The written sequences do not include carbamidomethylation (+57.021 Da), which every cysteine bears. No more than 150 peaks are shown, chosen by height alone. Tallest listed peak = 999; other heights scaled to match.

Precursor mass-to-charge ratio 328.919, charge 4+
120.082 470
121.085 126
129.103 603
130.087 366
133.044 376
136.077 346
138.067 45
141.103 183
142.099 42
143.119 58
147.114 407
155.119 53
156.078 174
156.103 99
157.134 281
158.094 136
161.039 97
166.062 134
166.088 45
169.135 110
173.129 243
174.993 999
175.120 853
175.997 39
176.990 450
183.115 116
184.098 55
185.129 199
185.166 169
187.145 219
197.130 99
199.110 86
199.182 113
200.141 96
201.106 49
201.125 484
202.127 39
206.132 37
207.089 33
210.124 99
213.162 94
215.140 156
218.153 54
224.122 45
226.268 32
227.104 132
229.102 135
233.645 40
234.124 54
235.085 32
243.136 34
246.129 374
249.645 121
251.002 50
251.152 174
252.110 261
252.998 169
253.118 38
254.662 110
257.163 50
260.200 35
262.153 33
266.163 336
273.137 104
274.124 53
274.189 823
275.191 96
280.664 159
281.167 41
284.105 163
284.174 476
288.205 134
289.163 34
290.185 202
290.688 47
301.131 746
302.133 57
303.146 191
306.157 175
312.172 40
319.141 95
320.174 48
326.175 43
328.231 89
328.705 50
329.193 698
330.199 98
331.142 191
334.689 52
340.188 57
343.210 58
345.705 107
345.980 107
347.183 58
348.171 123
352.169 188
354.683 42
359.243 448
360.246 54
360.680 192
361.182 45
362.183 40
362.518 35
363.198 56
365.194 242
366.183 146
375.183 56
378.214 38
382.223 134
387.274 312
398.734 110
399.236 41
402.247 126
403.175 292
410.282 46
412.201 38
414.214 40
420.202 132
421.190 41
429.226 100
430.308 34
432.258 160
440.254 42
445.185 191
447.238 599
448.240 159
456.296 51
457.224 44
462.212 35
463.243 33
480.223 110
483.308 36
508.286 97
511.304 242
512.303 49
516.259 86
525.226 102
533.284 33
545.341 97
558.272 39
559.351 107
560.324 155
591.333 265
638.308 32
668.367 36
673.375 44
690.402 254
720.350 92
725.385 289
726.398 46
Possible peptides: {"DIHNICIYHK": 0.99}
Modifications: only the fixed ones; Elemental formula: C58H89N17O16S; Theoretical neutral mass: 1311.6394 Da; Intensity explained: 24%; Measured neutral mass: 1311.647 Da; Residues the ladder does not order: D1-H3
Labelled peaks:
129.103  y1-H2O
447.238  y3
201.125  a2
284.174  y2
147.114  y1
133.044  immonium C(cam)
130.087  y1-NH3
136.077  immonium Y
266.163  y2-H2O
360.680  y5++
352.169  y5-NH3++
448.240  y3 M+1
280.664  y4++
560.324  y4
366.183  b3
348.171  b3-H2O
480.223  b4
429.226  y3-H2O
720.350  y5
361.182  y5++ M+1
224.122  y3++
281.167  y4++ M+1
202.127  a2 M+1
462.212  b4-H2O

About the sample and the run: Taxon: Arabidopsis thaliana. Sample conditions: strain: Col-0; genotype: wild type; material: seedlings (cotyledons); treatment: lincomycin; time: 6 days after sowing; extract: soluble protein fraction. Digestion: trypsin. The instrument in this experiment was Q Exactive.